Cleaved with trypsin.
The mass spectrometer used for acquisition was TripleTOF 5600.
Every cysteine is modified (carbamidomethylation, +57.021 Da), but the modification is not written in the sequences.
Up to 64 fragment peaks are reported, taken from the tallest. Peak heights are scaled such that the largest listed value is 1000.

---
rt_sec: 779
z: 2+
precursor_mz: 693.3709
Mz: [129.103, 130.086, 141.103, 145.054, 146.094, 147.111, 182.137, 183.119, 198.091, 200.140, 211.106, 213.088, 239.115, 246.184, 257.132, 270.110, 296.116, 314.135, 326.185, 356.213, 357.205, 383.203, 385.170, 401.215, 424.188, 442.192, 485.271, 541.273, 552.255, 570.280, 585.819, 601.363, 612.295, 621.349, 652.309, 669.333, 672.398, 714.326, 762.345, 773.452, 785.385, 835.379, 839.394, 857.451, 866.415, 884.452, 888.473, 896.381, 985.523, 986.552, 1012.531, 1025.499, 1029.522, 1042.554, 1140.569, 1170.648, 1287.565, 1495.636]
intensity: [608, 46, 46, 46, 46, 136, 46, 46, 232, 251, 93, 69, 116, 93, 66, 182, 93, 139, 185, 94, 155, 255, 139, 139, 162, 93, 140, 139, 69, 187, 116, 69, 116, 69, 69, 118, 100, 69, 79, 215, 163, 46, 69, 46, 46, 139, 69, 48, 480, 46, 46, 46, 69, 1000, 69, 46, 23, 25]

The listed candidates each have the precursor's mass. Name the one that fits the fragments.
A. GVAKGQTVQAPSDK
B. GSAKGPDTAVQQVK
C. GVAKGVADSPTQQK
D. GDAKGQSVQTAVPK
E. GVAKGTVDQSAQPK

B: GSAKGPDTAVQQVK.

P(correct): 99%
Assigned peaks: 129.103 -> y1-H2O | 130.086 -> y1-NH3 | 147.111 -> y1 | 198.091 -> b3-H2O | 200.140 -> internal AK | 213.088 -> internal PD | 246.184 -> y2 | 270.110 -> internal GPD | 314.135 -> internal PDT | 326.185 -> b4-H2O | 383.203 -> b5-H2O | 385.170 -> internal PDTA | 401.215 -> b5 | 485.271 -> y4-NH3 | 585.819 -> y11²⁺ | 601.363 -> y5 | 612.295 -> internal PDTAVQ | 621.349 -> y12²⁺ | 672.398 -> y6 | 773.452 -> y7 | 785.385 -> b9 | 884.452 -> b10 | 888.473 -> y8 | 985.523 -> y9 | 1042.554 -> y10 | 1140.569 -> b12 | 1170.648 -> y11